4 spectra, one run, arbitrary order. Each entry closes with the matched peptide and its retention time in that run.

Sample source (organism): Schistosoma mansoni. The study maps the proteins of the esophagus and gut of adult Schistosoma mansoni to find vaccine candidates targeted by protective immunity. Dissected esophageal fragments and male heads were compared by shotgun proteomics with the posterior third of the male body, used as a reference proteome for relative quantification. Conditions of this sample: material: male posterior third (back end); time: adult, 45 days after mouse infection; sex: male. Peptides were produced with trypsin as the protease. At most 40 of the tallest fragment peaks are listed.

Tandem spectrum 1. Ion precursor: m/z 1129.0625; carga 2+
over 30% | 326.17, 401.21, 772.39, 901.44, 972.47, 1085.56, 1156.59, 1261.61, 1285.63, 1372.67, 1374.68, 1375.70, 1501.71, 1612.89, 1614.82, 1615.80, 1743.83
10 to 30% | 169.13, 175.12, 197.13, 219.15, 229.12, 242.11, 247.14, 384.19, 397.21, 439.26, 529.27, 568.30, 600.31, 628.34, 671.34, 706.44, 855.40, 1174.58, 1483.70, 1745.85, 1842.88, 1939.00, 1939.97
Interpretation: VFAPVELESEALAETAAQPER, 0.99
Identified fragments: 169.13 PV-CO internal; 175.12 y1; 197.13 PV internal; 219.15 a2; 229.12 VE internal; 247.14 b2; 326.17 PVE internal; 384.19 y3-NH3; 397.21 APVE internal; 401.21 y3; 439.26 PVEL internal; 529.27 y4; 568.30 PVELE internal; 600.31 y5; 671.34 y6; 772.39 y7; 901.44 y8; 972.47 y9; 1085.56 y10; 1156.59 y11; 1285.63 y12; 1372.67 y13; 1483.70 y14-H2O; 1501.71 y14; 1743.83 y16; 1939.97 y18
tR = 154.9 min

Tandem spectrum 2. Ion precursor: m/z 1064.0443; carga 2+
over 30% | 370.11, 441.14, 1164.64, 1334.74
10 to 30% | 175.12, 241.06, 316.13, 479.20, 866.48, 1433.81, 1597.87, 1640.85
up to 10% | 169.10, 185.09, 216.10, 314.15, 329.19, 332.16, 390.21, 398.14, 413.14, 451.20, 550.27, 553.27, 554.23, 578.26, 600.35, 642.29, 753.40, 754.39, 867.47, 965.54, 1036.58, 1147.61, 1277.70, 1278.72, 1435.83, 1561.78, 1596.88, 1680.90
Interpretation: NTPAM(ox)YVGIQAVLSLYASGR, 0.85; else NTP(ox)AMYVGIQAVLSLYASGR, 0.15
Positional isomers that this scan does not fully resolve.
Identified fragments (best match): 169.10 PA internal; 175.12 y1; 216.10 b2; 316.13 PAM(ox) internal; 390.21 y4; 479.20 PAM(ox)Y internal; 553.27 y5; 578.26 PAM(ox)YV internal; 753.40 y7; 866.48 y8; 965.54 y9; 1036.58 y10; 1147.61 y11-NH3; 1164.64 y11; 1277.70 y12; 1278.72 y12 13C; 1334.74 y13; 1433.81 y14; 1596.88 y15
tR = 187.0 min

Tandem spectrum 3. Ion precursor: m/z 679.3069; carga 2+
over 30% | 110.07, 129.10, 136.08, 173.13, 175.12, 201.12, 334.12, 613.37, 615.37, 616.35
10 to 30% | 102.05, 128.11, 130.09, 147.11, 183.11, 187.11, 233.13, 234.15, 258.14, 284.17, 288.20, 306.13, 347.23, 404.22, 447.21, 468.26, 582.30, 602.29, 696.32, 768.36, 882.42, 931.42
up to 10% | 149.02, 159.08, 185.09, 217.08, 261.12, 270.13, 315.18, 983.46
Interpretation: VDDPYAN(deam)NPSHK, 0.95
Identified fragments: 110.07 immonium H; 129.10 y1-H2O; 130.09 y1-NH3; 136.08 immonium Y; 147.11 y1; 187.11 a2; 284.17 y2; 468.26 y4; 582.30 y5; 768.36 y7; 931.42 y8
tR = 22.6 min

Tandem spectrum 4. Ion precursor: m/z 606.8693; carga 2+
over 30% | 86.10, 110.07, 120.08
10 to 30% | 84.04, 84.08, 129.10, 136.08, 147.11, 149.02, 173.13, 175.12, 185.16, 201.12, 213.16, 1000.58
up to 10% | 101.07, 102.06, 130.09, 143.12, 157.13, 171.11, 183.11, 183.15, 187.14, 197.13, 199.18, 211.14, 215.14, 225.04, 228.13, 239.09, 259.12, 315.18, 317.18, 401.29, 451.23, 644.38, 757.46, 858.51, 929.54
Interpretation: LVAATLQDIIR, 0.99
Identified fragments: 84.04 immonium Q-NH3; 86.10 immonium L/I; 101.07 immonium Q; 175.12 y1; 185.16 a2; 213.16 b2; 401.29 y3; 644.38 y5; 757.46 y6; 858.51 y7; 929.54 y8; 1000.58 y9
tR = 120.9 min